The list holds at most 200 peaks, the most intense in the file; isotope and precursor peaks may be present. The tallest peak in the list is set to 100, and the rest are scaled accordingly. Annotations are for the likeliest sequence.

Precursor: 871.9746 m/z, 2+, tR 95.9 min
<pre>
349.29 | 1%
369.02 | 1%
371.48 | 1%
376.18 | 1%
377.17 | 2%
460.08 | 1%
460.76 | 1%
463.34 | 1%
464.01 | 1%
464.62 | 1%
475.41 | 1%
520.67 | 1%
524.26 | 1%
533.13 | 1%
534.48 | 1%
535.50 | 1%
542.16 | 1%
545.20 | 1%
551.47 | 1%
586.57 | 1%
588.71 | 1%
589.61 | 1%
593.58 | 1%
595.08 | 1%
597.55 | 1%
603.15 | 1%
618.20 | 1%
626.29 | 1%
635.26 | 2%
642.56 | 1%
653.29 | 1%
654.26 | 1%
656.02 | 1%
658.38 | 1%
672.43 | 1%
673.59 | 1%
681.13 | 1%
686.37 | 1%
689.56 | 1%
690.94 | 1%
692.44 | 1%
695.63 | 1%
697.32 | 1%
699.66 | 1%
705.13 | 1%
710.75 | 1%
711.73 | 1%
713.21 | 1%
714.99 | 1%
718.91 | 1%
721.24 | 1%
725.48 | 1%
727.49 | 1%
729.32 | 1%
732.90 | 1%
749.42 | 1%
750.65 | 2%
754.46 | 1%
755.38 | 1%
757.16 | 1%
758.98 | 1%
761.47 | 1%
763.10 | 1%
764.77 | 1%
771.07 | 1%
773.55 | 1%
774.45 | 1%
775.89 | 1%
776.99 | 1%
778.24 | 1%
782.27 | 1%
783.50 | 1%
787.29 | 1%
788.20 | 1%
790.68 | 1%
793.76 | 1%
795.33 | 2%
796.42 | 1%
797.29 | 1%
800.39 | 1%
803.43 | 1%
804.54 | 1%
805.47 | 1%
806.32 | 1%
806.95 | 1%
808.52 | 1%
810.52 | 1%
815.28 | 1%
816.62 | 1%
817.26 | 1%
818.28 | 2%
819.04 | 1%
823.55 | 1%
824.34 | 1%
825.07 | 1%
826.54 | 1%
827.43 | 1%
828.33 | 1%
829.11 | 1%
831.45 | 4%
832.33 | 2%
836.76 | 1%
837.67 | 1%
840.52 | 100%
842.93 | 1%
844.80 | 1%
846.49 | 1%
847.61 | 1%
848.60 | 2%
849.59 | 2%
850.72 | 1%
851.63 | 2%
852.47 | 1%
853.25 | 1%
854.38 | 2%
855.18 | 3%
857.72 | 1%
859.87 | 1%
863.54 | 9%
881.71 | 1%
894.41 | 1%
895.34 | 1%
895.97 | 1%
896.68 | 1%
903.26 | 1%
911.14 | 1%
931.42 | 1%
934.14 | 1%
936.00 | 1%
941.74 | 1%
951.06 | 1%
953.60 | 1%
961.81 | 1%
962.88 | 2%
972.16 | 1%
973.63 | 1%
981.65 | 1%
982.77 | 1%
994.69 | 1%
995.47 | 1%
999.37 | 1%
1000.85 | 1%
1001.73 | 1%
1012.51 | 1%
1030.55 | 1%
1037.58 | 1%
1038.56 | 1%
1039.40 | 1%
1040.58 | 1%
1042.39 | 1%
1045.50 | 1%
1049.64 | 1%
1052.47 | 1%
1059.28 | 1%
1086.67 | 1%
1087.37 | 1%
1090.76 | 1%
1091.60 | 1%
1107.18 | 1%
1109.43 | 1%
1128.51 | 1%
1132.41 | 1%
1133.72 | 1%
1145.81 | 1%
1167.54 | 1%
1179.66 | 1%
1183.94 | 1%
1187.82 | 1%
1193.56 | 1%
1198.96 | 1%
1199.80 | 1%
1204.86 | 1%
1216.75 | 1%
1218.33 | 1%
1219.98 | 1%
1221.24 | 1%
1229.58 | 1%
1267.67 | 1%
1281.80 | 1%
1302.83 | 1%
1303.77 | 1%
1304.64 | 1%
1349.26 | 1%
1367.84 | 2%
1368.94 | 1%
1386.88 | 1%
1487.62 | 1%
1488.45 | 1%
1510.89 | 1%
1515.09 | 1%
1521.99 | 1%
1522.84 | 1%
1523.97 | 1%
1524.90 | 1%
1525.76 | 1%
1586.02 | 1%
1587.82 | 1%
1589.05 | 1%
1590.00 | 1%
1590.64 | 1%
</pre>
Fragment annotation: y6 = 848.60; y6-NH3 = 831.45; y6-NH3 M+1 = 832.33; y6 M+1 = 849.59
Proposed peptides: {"(tmt)-FM(ox)EELVNTASK(tmt)": "90%"}
Modified residues: a TMT 6/10/11-plex tag on the N-terminus, oxidation on M2 and a TMT 6/10/11-plex tag on K11 | Backbone bonds with an ion: 1 of 10 | Protein: superoxide dismutase (PAPYR_9080, A0ABQ8UBS5) | Residues: 499-509 | Organism: Paratrimastix pyriformis | Observed mass: 1741.935 Da | Order not shown by the fragments: F1-L5, V6-K11

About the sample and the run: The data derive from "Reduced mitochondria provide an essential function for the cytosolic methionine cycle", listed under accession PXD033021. The sample comes from Paratrimastix pyriformis. Conditions of this sample: material: cells; tmt channels: differential centrifugation subcellular fractions (LOPIT). The digest was prepared with trypsin. The fragmentation method was CID, and the measurements were made on Orbitrap Fusion. Fragment tolerance: 0.5 m/z.